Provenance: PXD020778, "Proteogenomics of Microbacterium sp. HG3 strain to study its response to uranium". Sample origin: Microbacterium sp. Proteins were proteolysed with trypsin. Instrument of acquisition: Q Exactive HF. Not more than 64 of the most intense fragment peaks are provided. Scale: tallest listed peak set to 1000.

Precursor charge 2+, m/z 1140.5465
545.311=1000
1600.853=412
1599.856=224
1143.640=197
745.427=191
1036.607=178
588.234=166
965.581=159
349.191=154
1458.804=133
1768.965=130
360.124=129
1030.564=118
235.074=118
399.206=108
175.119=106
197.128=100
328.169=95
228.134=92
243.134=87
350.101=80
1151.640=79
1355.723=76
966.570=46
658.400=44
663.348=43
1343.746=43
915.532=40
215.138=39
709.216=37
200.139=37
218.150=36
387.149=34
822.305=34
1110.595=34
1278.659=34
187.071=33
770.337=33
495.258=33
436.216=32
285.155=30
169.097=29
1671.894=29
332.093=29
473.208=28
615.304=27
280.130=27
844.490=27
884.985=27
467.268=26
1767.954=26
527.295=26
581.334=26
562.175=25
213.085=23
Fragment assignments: y2 = 218.150, y3 = 349.191, y5 = 545.311, y6 = 658.400, y7 = 745.427, y8 = 844.490, y9 = 915.532, y10 = 1030.564, y11 = 1143.640, y13 = 1343.746, y14 = 1458.804, b2 = 235.074, b3 = 350.101, b5 = 562.175, b6 = 709.216, b7 = 822.305, y2-H2O = 200.139, b3-H2O = 332.093, internal-DA = 187.071, internal-PV = 197.128, internal-DP = 213.085, internal-PVM = 328.169, internal-PDM(ox) = 360.124, internal-PVMA = 399.206, internal-PDM(ox)I = 473.208, internal-PDM(ox)ID = 588.234
Peptide: M(ox)SDPDM(ox)IDSIIDAVSIPVMAK
Conf.: near certain
Mass error: +2.2 ppm
Matched intensity: 59%
Cleavages seen: 15 of 20
Residues whose order the peaks leave open: M1-S2, P4-D5, S9-I10, P17-V18, A20-K21